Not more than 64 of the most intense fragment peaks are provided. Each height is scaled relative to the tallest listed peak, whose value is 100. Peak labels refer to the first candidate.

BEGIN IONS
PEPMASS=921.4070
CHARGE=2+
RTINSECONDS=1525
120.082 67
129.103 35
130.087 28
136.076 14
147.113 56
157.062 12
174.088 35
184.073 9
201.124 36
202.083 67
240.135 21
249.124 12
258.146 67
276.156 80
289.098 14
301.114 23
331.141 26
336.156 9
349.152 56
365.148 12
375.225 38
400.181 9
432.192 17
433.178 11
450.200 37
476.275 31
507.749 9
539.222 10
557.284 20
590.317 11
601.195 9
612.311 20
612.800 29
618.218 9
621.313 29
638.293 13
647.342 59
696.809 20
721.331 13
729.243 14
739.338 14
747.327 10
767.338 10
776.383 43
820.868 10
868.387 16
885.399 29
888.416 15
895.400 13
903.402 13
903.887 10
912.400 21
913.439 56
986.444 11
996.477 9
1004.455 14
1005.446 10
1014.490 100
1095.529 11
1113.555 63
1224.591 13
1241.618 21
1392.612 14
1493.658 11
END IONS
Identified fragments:
147.113	y1
276.156	y2
375.225	y3
476.275	y4
590.317	y5
647.342	y6
776.383	y7
913.439	y8
1014.490	y9
507.749	y9++
1113.555	y10
557.284	y10++
1241.618	y11
621.313	y11++
1392.612	y12
696.809	y12++
1493.658	y13
747.327	y13++
820.868	y14++
202.083	b2
349.152	b3
450.200	b4
601.195	b5
129.103	y1-H2O
130.087	y1-NH3
258.146	y2-H2O
996.477	y9-H2O
1224.591	y11-NH3
612.311	y11-H2O++
612.800	y11-NH3++
184.073	b2-H2O
331.141	b3-H2O
432.192	b4-H2O
433.178	b4-NH3
174.088	a2
912.400	prec-H2O++
201.124	internal-VT
249.124	internal-FT
301.114	internal-EGN
336.156	internal-SFT
120.082	imm. F
Candidates, best first:
1. NSFTC(triox)QVTHEGNTVEK, probability 0.90
Modifications: trioxidation on C5
Intensity explained: 81%
Observed mass: 1840.799 Da
Order taken from the database: N1-S2

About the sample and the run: The specimen is from Homo sapiens. Cleavage enzyme: trypsin. Acquisition details: instrument Q Exactive, fragmentation HCD.